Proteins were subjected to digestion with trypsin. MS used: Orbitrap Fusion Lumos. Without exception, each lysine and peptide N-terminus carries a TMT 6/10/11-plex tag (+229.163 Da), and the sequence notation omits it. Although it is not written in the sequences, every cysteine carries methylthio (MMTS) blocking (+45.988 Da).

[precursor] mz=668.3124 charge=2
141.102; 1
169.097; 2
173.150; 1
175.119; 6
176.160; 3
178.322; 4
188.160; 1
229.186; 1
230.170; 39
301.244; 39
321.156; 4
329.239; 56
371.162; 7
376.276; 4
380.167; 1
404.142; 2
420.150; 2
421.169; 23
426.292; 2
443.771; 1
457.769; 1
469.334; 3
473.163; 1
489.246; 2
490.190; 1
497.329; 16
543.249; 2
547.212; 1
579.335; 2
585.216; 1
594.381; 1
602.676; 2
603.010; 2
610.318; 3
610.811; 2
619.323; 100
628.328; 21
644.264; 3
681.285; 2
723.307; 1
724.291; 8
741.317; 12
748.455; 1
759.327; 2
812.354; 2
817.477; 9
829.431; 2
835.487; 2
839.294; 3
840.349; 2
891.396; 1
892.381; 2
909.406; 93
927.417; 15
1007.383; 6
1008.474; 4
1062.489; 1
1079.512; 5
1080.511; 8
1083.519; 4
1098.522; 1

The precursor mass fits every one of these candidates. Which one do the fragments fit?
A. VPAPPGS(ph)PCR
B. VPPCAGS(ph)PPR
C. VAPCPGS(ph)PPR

Selected: A, VPAPPGS(ph)PCR. Per candidate, the matched b and y ions number 10 for A, 4 for B and 6 for C.

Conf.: very strong
Peak labels: 141.102 = internal PA-CO, 169.097 = internal PA, 175.119 = y_1, 230.170 = intact tag, 301.244 = a_1, 329.239 = b_1, 371.162 = y_7-H3PO4²⁺, 404.142 = y_3-NH3, 420.150 = y_7²⁺, 421.169 = y_3, 426.292 = b_2, 469.334 = a_3, 490.190 = y_4-H3PO4, 497.329 = b_3, 547.212 = y_5-H3PO4, 594.381 = b_4, 619.323 = p-H3PO4²⁺, 644.264 = y_6-H3PO4, 741.317 = y_7-H3PO4, 748.455 = b_6, 812.354 = y_8-H3PO4, 817.477 = b_7-H3PO4, 839.294 = y_7, 909.406 = y_9-H3PO4, 1007.383 = y_9